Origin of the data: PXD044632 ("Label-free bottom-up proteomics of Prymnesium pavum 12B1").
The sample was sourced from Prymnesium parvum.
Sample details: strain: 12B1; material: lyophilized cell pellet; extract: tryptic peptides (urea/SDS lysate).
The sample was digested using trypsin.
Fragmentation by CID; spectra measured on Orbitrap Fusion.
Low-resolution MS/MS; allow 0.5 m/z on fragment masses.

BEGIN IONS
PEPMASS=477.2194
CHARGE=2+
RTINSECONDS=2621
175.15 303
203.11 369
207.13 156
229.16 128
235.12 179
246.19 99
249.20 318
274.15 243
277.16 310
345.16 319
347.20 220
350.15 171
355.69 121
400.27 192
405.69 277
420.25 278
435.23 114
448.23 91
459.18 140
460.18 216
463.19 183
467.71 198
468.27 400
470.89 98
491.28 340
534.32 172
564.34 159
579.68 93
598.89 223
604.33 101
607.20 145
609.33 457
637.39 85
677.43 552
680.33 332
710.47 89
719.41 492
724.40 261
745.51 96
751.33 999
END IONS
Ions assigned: y1 or a2 (175.15) | b2 (203.11) | y2-NH3 (229.16) | y2 (246.19) | b3 (274.15) | b4 (345.16) | y3 (347.20) | a5 (448.23) | precursor-H2O^2 (468.27) | b6 (607.20) | y5 (609.33) | y6 (680.33) | y7 (751.33)
Likeliest peptide: AMAAMMTAR
Assignment confidence: confident
Molecular formula: C37H68N12O11S3
Calculated monoisotopic mass: 952.4293 Da
Precursor error: -5.3 ppm
Share of listed intensity explained: 42%
Protein match: DJ-1/PfpI domain-containing protein (AB1Y20_009206, A0AB34K010)
Location: 469-477
Species: Prymnesium parvum
Stretches of unproven order: A1-M2, A8-R9